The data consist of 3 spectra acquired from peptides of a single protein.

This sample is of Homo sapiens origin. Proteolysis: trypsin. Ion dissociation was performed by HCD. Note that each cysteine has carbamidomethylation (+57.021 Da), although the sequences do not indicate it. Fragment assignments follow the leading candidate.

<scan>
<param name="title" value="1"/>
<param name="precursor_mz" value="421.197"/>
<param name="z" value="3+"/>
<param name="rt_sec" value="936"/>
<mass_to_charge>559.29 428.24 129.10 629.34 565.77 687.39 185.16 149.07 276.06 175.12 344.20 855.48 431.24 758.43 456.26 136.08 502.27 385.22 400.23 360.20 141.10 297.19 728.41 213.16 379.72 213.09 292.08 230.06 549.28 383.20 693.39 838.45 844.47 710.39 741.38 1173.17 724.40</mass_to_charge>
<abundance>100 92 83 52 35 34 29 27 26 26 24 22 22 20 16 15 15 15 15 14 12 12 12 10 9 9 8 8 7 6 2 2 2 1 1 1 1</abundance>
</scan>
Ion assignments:
mz,ion
175.12,y1
360.20,y3
431.24,y4
502.27,y5
559.29,y6
687.39,y7
344.20,y7^2
758.43,y8
379.72,y8^2
855.48,y9
428.24,y9^2
565.77,y11^2
292.08,b2
838.45,y9-NH3
213.09,int DP
276.06,int CD
297.19,int PAK
Rank 1: MCDPAKGAAGQR
Match probability: 0.99

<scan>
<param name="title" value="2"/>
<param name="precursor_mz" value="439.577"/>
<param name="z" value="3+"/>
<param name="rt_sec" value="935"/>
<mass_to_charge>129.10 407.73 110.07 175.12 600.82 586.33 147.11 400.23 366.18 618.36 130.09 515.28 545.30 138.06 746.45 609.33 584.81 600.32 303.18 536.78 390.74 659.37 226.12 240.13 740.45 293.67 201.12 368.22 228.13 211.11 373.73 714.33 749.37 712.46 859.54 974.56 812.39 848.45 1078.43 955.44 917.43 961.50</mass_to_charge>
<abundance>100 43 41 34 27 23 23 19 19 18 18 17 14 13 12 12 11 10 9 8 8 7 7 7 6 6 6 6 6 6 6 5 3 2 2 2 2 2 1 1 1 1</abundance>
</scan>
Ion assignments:
mz,ion
147.11,y1
618.36,y5
746.45,y6
373.73,y6^2
859.54,y7
974.56,y8
545.30,y9^2
609.33,y10^2
228.13,b2
129.10,y1-H2O
130.09,y1-NH3
600.32,y10-H2O^2
600.82,y10-NH3^2
211.11,b2-NH3
Rank 1: VQDDIKESVRK
Match probability: 0.99

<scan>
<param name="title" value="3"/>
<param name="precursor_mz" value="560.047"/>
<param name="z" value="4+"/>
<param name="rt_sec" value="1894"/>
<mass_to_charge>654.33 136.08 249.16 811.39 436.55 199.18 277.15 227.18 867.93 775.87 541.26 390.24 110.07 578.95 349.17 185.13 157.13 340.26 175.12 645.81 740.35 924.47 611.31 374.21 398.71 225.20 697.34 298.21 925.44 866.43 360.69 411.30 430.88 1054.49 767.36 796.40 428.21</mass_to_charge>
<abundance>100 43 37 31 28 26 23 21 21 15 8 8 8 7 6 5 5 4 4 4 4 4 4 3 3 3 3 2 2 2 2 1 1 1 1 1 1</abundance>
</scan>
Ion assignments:
mz,ion
175.12,y1
374.21,y3
697.34,y6
349.17,y6^2
796.40,y7
398.71,y7^2
925.44,y8
1054.49,y9
654.33,y11^2
436.55,y11^3
740.35,y13^2
775.87,y14^2
811.39,y15^2
541.26,y15^3
867.93,y16^2
578.95,y16^3
924.47,y17^2
277.15,b2
390.24,b3
645.81,y11-NH3^2
767.36,y14-NH3^2
249.16,a2
157.13,int LA-CO
185.13,int LA
199.18,int LL-CO
227.18,int LL
298.21,int LLA
340.26,int LLL
411.30,int LLLA
611.31,int PREEV
110.07,imm H
136.08,imm Y
Rank 1: YLLLLAAGDPREEVHGEAQR
Match probability: 0.99

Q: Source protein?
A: Proteasome adapter and scaffold protein ECM29 (ECPAS, Q5VYK3).